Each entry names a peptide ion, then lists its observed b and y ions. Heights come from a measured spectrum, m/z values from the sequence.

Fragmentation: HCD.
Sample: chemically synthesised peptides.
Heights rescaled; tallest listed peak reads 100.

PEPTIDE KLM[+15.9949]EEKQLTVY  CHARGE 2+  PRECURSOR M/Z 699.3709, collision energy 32
182.081	87	y(1)
242.186	38	b(2)
281.150	93	y(2)
388.205	11	b(6)²⁺
389.222	35	b(3)
452.234	65	b(7)²⁺
495.281	18	y(4)
508.776	44	b(8)²⁺
518.264	44	b(4)
559.300	76	b(9)²⁺
608.834	60	b(10)²⁺
647.307	89	b(5)
751.435	13	y(6)
775.402	100	b(6)
903.460	66	b(7)
1016.544	59	b(8)
1117.592	36	b(9)

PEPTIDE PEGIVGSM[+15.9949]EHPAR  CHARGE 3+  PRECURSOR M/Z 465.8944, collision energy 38
172.108	2	y(3)²⁺
175.119	30	y(1)
227.103	37	b(2)
240.638	7	y(4)²⁺
246.156	8	y(2)
284.124	39	b(3)
305.159	2	y(5)²⁺
343.209	100	y(3)
378.677	7	y(6)²⁺
397.208	16	b(4)
422.193	11	y(7)²⁺
450.703	27	y(8)²⁺
480.268	43	y(4)
496.277	2	b(5)
500.237	15	y(9)²⁺
553.298	2	b(6)
609.310	41	y(5)
756.346	3	y(6)
843.378	6	y(7)
900.399	27	y(8)
999.468	8	y(9)

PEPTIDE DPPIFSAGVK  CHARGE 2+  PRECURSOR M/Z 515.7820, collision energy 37
147.113	16	y(1)
213.087	35	b(2)
246.181	6	y(2)
303.203	18	y(3)
310.140	18	b(3)
374.240	20	y(4)
409.742	16	y(8)²⁺
423.224	2	b(4)
458.269	17	y(9)²⁺
461.272	32	y(5)
570.292	1	b(5)
608.340	62	y(6)
721.424	26	y(7)
785.383	1	b(8)
818.477	100	y(8)
884.451	1	b(9)
915.530	1	y(9)

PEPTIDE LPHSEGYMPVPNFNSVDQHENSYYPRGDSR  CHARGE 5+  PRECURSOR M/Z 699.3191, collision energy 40
175.119	13	y(1)
211.144	10	b(2)
262.151	100	y(2)
344.180	2	y(6)²⁺
348.203	6	b(3)
377.178	1	y(3)
392.685	2	b(7)²⁺
425.712	2	y(7)²⁺
434.199	5	y(4)
435.235	2	b(4)
458.205	1	b(8)²⁺
494.224	4	y(12)³⁺
507.244	3	y(8)²⁺
550.760	3	y(9)²⁺
564.278	3	b(5)
607.781	7	y(10)²⁺
608.275	6	y(15)³⁺
621.299	5	b(6)
637.286	2	y(16)³⁺
672.302	15	y(11)²⁺
687.353	2	y(6)
740.832	10	y(12)²⁺
784.362	21	b(7)
804.861	14	y(13)²⁺
862.375	10	y(14)²⁺
911.909	4	y(15)²⁺
915.403	24	b(8)
955.425	7	y(16)²⁺
1012.446	6	y(17)²⁺
1012.456	6	b(9)
1085.980	3	y(18)²⁺
1143.002	2	y(19)²⁺

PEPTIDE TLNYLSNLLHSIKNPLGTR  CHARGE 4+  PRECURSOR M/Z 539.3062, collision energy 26
175.119	1	y(1)
215.139	23	b(2)
272.166	4	y(5)²⁺
329.182	7	b(3)
329.188	7	y(6)²⁺
333.188	4	y(3)
393.235	2	y(7)²⁺
412.579	2	y(11)³⁺
446.272	1	y(4)
488.288	1	y(13)³⁺
492.245	3	b(4)
493.293	2	y(9)²⁺
517.298	15	y(14)³⁺
543.325	5	y(5)
554.993	23	y(15)³⁺
561.823	4	y(10)²⁺
609.348	27	y(16)³⁺
618.365	2	y(11)²⁺
647.362	100	y(17)³⁺
657.368	4	y(6)
674.907	3	y(12)²⁺
685.057	4	y(18)³⁺
685.377	5	b(12)²⁺
731.928	6	y(13)²⁺
775.444	27	y(14)²⁺
831.986	31	y(15)²⁺
913.518	1	y(16)²⁺
1708.938	1	b(15)

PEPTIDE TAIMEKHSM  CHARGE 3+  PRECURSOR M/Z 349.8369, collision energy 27
150.058	34	y(1)
173.092	32	b(2)
237.090	21	y(2)
374.149	41	y(3)
381.667	44	y(6)²⁺
438.209	42	y(7)²⁺
473.728	35	y(8)²⁺
502.244	28	y(4)
631.287	47	y(5)
762.327	100	y(6)

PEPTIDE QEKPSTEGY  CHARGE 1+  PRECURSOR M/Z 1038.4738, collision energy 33
182.081	2	y(1)
239.103	3	y(2)
258.108	9	b(2)
368.145	3	y(3)
386.203	3	b(3)
469.193	5	y(4)
556.225	5	y(5)
570.288	4	b(5)
653.278	100	y(6)
671.336	2	b(6)
781.373	34	y(7)
800.378	5	b(7)
857.400	5	b(8)

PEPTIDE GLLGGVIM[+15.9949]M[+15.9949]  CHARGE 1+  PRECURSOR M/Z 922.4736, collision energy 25
166.053	2	y(1)
171.113	1	b(2)
284.197	2	b(3)
313.089	88	y(2)
341.218	2	b(4)
398.240	5	b(5)
426.173	100	y(3)
497.308	51	b(6)
525.241	9	y(4)
582.263	13	y(5)
610.392	40	b(7)
639.284	41	y(6)
752.368	27	y(7)
757.428	26	b(8)
865.452	1	y(8)

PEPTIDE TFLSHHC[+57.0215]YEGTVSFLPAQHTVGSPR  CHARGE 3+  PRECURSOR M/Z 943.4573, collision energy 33
175.119	12	y(1)
249.123	11	b(2)
272.172	10	y(2)
377.204	6	y(7)²⁺
515.294	10	y(5)
525.278	37	y(10)²⁺
588.251	10	b(9)²⁺
616.341	14	y(6)
667.285	13	b(11)²⁺
753.400	17	y(7)
760.335	14	b(13)²⁺
881.459	8	y(8)
883.388	6	b(7)
1049.549	100	y(10)
1162.633	11	y(11)
1175.494	8	b(9)
1396.733	7	y(13)

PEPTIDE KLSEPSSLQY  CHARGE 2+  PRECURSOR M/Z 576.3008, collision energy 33
182.081	72	y(1)
242.186	7	b(2)
310.140	18	y(2)
329.218	4	b(3)
458.261	30	b(4)
555.314	3	b(5)
642.346	17	b(6)
694.341	10	y(6)
729.378	100	b(7)
842.462	79	b(8)
970.520	37	b(9)

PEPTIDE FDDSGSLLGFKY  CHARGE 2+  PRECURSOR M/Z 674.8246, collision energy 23
182.081	16	y(1)
263.103	70	b(2)
310.176	61	y(2)
378.130	33	b(3)
457.245	11	y(3)
465.162	19	b(4)
514.266	81	y(4)
522.183	8	b(5)
543.777	1	y(10)²⁺
584.288	11	b(11)²⁺
601.290	2	y(11)²⁺
609.215	8	b(6)
627.350	42	y(5)
722.299	18	b(7)
740.434	15	y(6)
827.466	18	y(7)
835.383	33	b(8)
884.488	49	y(8)
892.405	11	b(9)
971.520	40	y(9)
1039.473	33	b(10)
1086.547	100	y(10)
1167.568	10	b(11)
1201.573	35	y(11)